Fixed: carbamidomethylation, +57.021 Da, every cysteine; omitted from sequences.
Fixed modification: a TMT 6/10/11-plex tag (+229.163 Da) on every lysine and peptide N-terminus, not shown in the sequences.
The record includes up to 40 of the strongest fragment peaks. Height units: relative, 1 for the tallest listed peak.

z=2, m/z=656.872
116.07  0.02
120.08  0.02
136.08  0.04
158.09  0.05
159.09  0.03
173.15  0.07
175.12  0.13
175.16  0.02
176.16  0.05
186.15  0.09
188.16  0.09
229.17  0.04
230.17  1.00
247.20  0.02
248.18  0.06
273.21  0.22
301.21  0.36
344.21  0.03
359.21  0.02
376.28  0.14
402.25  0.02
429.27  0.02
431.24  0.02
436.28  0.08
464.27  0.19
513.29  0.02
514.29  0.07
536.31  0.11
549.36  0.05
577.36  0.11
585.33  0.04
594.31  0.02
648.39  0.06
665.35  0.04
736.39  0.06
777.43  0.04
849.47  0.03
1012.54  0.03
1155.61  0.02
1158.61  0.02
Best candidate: AYLAECK
Certainty: 99%
Modified residues: only the fixed ones | Calculated mass: 1311.7263 Da | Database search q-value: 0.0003 | Neutral mass: 1311.729 Da
What each peak is:
116.07  0.02 "?"
120.08  0.02 "?"
136.08  0.04 "imm Y"
158.09  0.05 "?"
159.09  0.03 "?"
173.15  0.07 "?"
175.12  0.13 "?"
175.16  0.02 "?"
176.16  0.05 "?"
186.15  0.09 "?"
188.16  0.09 "?"
229.17  0.04 "?"
230.17  1.00 "tag ion"
247.20  0.02 "?"
248.18  0.06 "?"
273.21  0.22 "a1"
301.21  0.36 "b1"
344.21  0.03 "?"
359.21  0.02 "?"
376.28  0.14 "y1"
402.25  0.02 "?"
429.27  0.02 "?"
431.24  0.02 "?"
436.28  0.08 "a2"
464.27  0.19 "b2"
513.29  0.02 "?"
514.29  0.07 "?"
536.31  0.11 "y2"
549.36  0.05 "a3"
577.36  0.11 "b3"
585.33  0.04 "?"
594.31  0.02 "?"
648.39  0.06 "b4"
665.35  0.04 "y3"
736.39  0.06 "y4"
777.43  0.04 "b5"
849.47  0.03 "y5"
1012.54  0.03 "y6"
1155.61  0.02 "?"
1158.61  0.02 "?"

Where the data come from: The sample analysed here came from Emiliania huxleyi. The peptides result from digestion with trypsin. Instrument: Q Exactive HF (fragmentation by HCD).